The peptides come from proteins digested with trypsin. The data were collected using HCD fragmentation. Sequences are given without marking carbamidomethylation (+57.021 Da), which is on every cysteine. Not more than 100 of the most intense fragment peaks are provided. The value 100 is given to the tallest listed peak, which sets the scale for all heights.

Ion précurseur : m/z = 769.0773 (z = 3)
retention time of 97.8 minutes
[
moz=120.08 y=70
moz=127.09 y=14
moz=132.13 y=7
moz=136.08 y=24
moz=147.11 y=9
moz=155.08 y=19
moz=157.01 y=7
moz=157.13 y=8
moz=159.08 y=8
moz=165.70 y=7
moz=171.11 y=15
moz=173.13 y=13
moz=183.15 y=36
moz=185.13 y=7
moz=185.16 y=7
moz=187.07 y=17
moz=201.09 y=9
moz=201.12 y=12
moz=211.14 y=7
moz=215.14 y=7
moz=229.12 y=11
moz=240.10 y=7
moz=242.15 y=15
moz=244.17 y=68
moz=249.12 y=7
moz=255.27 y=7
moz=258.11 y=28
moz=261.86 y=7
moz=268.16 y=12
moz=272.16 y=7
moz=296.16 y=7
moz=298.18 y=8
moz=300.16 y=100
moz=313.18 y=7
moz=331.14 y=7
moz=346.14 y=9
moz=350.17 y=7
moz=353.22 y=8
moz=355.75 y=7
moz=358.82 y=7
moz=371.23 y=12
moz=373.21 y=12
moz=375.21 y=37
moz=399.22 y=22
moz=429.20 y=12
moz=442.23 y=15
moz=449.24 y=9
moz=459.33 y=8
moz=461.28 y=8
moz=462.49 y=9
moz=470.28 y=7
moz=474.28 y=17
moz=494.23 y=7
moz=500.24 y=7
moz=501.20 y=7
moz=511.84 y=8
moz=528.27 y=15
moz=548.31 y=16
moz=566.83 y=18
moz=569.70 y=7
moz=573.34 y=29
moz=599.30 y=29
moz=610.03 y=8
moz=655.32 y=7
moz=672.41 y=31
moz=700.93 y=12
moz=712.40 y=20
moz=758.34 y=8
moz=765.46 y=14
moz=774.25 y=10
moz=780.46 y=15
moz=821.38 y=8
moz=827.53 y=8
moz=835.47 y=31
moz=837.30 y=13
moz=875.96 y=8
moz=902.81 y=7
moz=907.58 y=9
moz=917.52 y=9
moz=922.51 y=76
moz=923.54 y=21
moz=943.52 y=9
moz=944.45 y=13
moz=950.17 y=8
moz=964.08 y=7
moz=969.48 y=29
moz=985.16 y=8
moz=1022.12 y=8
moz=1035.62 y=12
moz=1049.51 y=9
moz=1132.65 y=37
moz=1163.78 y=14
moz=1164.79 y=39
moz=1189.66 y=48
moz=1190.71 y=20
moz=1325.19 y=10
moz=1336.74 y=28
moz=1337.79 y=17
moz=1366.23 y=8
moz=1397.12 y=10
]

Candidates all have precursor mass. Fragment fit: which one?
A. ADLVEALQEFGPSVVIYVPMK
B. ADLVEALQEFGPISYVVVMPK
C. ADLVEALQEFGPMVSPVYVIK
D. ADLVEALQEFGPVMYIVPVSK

B - ADLVEALQEFGPISYVVVMPK.

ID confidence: secure
Ions assigned:
120.08: immonium F
127.09: internal GP-CO
136.08: immonium Y
147.11: y1
155.08: internal GP
157.13: internal AL-CO
159.08: a2
173.13: internal IS-CO
183.15: internal PI-CO
185.13: internal AL
187.07: b2
201.09: internal EA
201.12: internal IS
211.14: internal PI
229.12: internal DL
240.10: internal QE-H2O
242.15: internal LQ
244.17: y2
258.11: internal QE
268.16: internal GPI
272.16: a3
298.18: internal PIS
300.16: b3
313.18: internal ALQ
350.17: internal SYV
371.23: a4
375.21: y3
399.22: b4
442.23: internal EALQ
449.24: internal SYVV
461.28: internal YVVV
474.28: y4
528.27: b5
566.83: y10++
573.34: y5
599.30: b6
672.41: y6
712.40: b7
835.47: y7
922.51: y8
969.48: b9
1132.65: y10
1189.66: y11
1336.74: y12